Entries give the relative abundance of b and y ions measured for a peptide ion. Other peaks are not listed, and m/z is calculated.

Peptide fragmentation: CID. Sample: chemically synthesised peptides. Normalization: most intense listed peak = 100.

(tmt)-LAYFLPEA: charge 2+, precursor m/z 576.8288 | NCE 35
316.15:68 "y3+"
343.25:1 "b1+"
414.29:9 "b2+"
429.23:4 "y4+"
724.42:5 "b4+"
837.51:100 "b5+"

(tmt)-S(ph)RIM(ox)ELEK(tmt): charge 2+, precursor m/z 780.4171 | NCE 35
376.28:99 "y1+"
397.17:6 "b1+"
407.20:3 "b4++"
447.74:4 "y5++"
504.29:5 "y6++"
505.32:16 "y2+"
528.26:2 "b6++"
553.27:17 "b2+"
582.34:15 "y7++"
592.78:19 "b7++"
618.40:70 "y3+"
666.35:27 "b3+"
747.45:100 "y4+"
813.39:9 "b4+"
894.48:17 "y5+"
942.43:38 "b5+"
1007.56:21 "y6+"
1055.52:13 "b6+"
1163.67:14 "y7+"
1184.56:38 "b7+"

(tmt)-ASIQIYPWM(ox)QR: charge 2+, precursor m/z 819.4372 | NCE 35
501.32:20 "b3+"
629.38:40 "b4+"
669.34:40 "y10++"
733.35:40 "y5+"
742.47:80 "b5+"
896.41:40 "y6+"
905.53:100 "b6+"
1137.55:20 "y8+"

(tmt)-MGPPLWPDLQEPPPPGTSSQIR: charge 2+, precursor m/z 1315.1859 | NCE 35
418.23:3 "b2+"
515.28:2 "b3+"
697.36:11 "y13++"
725.42:19 "b5+"
748.39:1 "y7+"
845.45:8 "y8+"
911.50:34 "b6+"
942.50:9 "y9+"
1039.55:14 "y10+"
1106.57:9 "y20++"
1123.58:30 "b8+"
1135.08:2 "y21++"
1136.61:100 "y11+"
1236.66:5 "b9+"
1265.65:7 "y12+"
1364.72:9 "b10+"
1393.71:3 "y13+"
1493.77:46 "b11+"
1506.79:29 "y14+"
1590.82:5 "b12+"
1621.82:2 "y15+"
1687.87:1 "b13+"
1718.87:37 "y16+"
1784.92:1 "b14+"
1904.95:6 "y17+"

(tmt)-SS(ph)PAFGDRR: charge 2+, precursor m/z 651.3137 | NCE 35
252.14:2 "y4++"
317.20:3 "b1+"
331.22:41 "y2+"
361.19:2 "y6++"
409.72:4 "y7++"
446.25:4 "y3+"
484.20:15 "b2+"
493.22:3 "y8++"
503.27:7 "y4+"
564.26:10 "b8++"
581.25:100 "b3+"
652.29:2 "b4+"
721.37:3 "y6+"
799.36:7 "b5+"
818.43:28 "y7+"
856.38:4 "b6+"
971.41:72 "b7+"
985.43:2 "y8+"
1127.51:15 "b8+"

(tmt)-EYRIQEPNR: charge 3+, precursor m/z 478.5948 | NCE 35
175.12:12 "y1+"
193.61:2 "y3++"
258.13:1 "y4++"
289.16:1 "y2+"
339.69:24 "b3++"
359.21:37 "b1+"
386.21:60 "y3+"
396.23:3 "b4++"
456.75:2 "y7++"
460.26:17 "b5++"
515.26:14 "y4+"
522.28:8 "b2+"
524.78:61 "b6++"
538.29:61 "y8++"
573.31:6 "b7++"
630.33:100 "b8++"
643.32:13 "y5+"
756.40:10 "y6+"
791.46:1 "b4+"
919.52:1 "b5+"

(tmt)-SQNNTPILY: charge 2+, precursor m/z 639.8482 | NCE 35
295.17:32 "y2+"
505.30:68 "y4+"
559.30:19 "b3+"
606.35:5 "y5+"
673.35:7 "b4+"
720.39:7 "y6+"
774.39:100 "b5+"
984.53:78 "b7+"
1097.62:5 "b8+"

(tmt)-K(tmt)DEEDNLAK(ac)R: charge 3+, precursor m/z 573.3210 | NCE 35
175.12:5 "y1+"
294.22:4 "b1++"
345.22:3 "y2+"
351.73:83 "b2++"
416.26:30 "y3+"
480.77:17 "b4++"
529.35:8 "y4+"
538.29:100 "b5++"
587.43:2 "b1+"
595.31:37 "b6++"
643.39:68 "y5+"
651.85:40 "b7++"
687.37:60 "b8++"
702.46:3 "b2+"
758.42:14 "y6+"
772.42:36 "b9++"
887.46:9 "y7+"
1016.50:27 "y8+"
1075.57:1 "b5+"
1131.53:4 "y9+"
1189.61:1 "b6+"
1373.73:2 "b8+"

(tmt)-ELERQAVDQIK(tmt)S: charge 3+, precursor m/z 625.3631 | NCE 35
359.21:4 "b1+"
379.22:6 "b4++"
443.25:3 "b5++"
459.78:5 "y6++"
463.31:14 "y2+"
472.30:5 "b2+"
478.77:7 "b6++"
528.31:5 "b7++"
559.32:4 "y8++"
576.39:17 "y3+"
585.82:100 "b8++"
601.34:15 "b3+"
637.37:7 "y9++"
649.85:9 "b9++"
701.90:3 "y10++"
704.45:41 "y4+"
706.39:7 "b10++"
757.44:3 "b4+"
758.44:10 "y11++"
819.48:10 "y5+"
918.55:3 "y6+"
956.54:1 "b6+"
989.58:2 "y7+"
1055.60:1 "b7+"
1170.63:3 "b8+"

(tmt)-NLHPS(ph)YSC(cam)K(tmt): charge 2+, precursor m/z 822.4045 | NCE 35
344.21:12 "b1+"
376.28:16 "y1+"
429.71:7 "b5++"
457.30:22 "b2+"
536.31:7 "y2+"
594.36:100 "b3+"
623.34:10 "y3+"
634.77:10 "b8++"
691.41:2 "b4+"
786.40:21 "y4+"
953.40:36 "y5+"
1021.47:4 "b6+"
1050.45:36 "y6+"
1187.51:4 "y7+"
1268.53:2 "b8+"
1300.60:8 "y8+"

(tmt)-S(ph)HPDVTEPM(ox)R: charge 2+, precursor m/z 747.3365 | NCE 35
374.69:2 "y6++"
397.17:58 "b1+"
419.21:85 "y3+"
432.20:5 "y7++"
473.72:2 "b6++"
534.23:12 "b2+"
538.24:1 "b7++"
548.25:25 "y4+"
549.26:11 "y9++"
586.76:3 "b8++"
631.28:13 "b3+"
649.30:100 "y5+"
660.28:4 "b9++"
845.38:25 "b5+"
863.39:5 "y7+"
946.42:4 "b6+"
960.45:89 "y8+"
1075.47:64 "b7+"
1097.50:67 "y9+"
1319.55:6 "b9+"

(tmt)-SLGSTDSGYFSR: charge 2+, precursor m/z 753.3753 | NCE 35
317.20:8 "b1+"
409.22:1 "y3+"
430.29:8 "b2+"
487.31:5 "b3+"
572.28:1 "y4+"
574.34:5 "b4+"
629.30:3 "y5+"
675.39:4 "b5+"
716.34:100 "y6+"
790.41:79 "b6+"
831.36:4 "y7+"
877.45:3 "b7+"
932.41:4 "y8+"
934.47:9 "b8+"
1019.44:4 "y9+"
1076.46:17 "y10+"
1097.53:13 "b9+"
1189.55:9 "y11+"
1244.60:5 "b10+"
1331.63:5 "b11+"